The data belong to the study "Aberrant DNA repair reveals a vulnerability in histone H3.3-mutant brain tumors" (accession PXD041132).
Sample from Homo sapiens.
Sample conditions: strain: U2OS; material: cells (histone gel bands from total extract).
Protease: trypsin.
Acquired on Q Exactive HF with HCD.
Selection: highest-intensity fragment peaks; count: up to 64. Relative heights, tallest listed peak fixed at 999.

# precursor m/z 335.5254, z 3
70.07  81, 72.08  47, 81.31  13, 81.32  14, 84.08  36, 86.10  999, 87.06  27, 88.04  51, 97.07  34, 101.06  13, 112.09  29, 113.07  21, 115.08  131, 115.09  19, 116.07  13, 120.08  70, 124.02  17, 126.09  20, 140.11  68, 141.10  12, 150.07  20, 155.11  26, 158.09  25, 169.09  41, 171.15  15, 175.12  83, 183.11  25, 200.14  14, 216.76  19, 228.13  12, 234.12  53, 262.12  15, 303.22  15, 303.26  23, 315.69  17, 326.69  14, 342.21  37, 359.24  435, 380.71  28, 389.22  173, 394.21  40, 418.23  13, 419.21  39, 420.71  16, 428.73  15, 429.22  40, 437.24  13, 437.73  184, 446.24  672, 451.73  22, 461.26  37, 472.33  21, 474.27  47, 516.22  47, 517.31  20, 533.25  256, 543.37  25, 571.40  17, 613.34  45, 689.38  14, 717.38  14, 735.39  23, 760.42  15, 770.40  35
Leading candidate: INFRDK[Propionyl]R (90%)
PTMs: propionylation on K6 | Calculated monoisotopic mass: 1003.5563 Da | Precursor error: -1.9 ppm | Matched intensity: 73% | Cleavages seen: 6 of 6 | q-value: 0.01 | Protein: Serpin H1 (SERPINH1, P50454) | Residues: 161-167 | Species: Homo sapiens | Measured neutral mass: 1003.554 Da
Matched peaks:
70.07  81 "?", 72.08  47 "?", 81.31  13 "?", 81.32  14 "?", 84.08  36 "?", 86.10  999 "immonium L/I", 87.06  27 "immonium N", 88.04  51 "immonium D", 97.07  34 "?", 101.06  13 "?", 112.09  29 "immonium R-NH3", 113.07  21 "?", 115.08  131 "?", 115.09  19 "?", 116.07  13 "?", 120.08  70 "immonium F", 124.02  17 "?", 126.09  20 "?", 140.11  68 "?", 141.10  12 "?", 150.07  20 "?", 155.11  26 "?", 158.09  25 "y1-NH3", 169.09  41 "?", 171.15  15 "?", 175.12  83 "y1", 183.11  25 "?", 200.14  14 "a2", 216.76  19 "?", 228.13  12 "b2", 234.12  53 "?", 262.12  15 "?", 303.22  15 "?", 303.26  23 "?", 315.69  17 "y4²⁺", 326.69  14 "?", 342.21  37 "y2-NH3", 359.24  435 "y2", 380.71  28 "y5-NH3²⁺", 389.22  173 "y5²⁺", 394.21  40 "?", 418.23  13 "?", 419.21  39 "int. FRD", 420.71  16 "?", 428.73  15 "?", 429.22  40 "?", 437.24  13 "y6-H2O²⁺", 437.73  184 "y6-NH3²⁺", 446.24  672 "y6²⁺", 451.73  22 "?", 461.26  37 "?", 472.33  21 "?", 474.27  47 "y3", 516.22  47 "?", 517.31  20 "?", 533.25  256 "int. NFRD", 543.37  25 "?", 571.40  17 "?", 613.34  45 "y4-NH3", 689.38  14 "?", 717.38  14 "?", 735.39  23 "?", 760.42  15 "y5-NH3", 770.40  35 "?"